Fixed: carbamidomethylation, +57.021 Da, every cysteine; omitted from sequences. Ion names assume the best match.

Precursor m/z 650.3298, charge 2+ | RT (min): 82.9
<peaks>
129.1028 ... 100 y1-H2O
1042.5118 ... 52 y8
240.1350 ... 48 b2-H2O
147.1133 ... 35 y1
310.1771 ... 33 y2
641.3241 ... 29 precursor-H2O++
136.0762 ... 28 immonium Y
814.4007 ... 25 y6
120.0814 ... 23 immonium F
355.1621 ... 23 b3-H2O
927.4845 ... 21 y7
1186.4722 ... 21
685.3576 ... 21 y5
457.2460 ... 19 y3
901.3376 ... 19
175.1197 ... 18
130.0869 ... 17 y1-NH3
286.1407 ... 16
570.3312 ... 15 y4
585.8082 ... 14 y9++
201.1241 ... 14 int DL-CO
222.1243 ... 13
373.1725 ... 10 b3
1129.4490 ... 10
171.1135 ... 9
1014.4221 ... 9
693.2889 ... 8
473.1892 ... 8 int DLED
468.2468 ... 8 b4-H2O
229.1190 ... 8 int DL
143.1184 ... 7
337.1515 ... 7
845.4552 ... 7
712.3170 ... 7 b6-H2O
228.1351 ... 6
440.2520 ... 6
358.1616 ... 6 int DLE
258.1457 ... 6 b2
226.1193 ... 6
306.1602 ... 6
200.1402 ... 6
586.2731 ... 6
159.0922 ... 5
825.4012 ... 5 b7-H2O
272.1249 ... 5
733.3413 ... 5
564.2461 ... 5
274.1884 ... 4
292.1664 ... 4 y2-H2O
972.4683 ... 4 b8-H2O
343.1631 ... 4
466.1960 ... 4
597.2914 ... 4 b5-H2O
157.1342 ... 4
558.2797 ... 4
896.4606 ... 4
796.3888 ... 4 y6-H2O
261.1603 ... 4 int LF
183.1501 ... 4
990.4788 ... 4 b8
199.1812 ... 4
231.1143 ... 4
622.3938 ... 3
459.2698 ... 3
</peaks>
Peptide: EKDLEDLFYK (prob. 99%)
Molecular formula: C60H90N12O20; Calculated monoisotopic mass: 1298.6394 Da; From protein: Serine/arginine-rich splicing factor 9 (SRSF9, Q13242); Taxon: Homo sapiens; Observed mass: 1298.645 Da

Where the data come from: Source organism: Homo sapiens. Recorded for this sample: strain: A375 melanoma cell line; material: cells; extract: streptavidin enrichment of biotinylated proteins. Digestion: trypsin. Data were collected with HCD fragmentation on Q Exactive.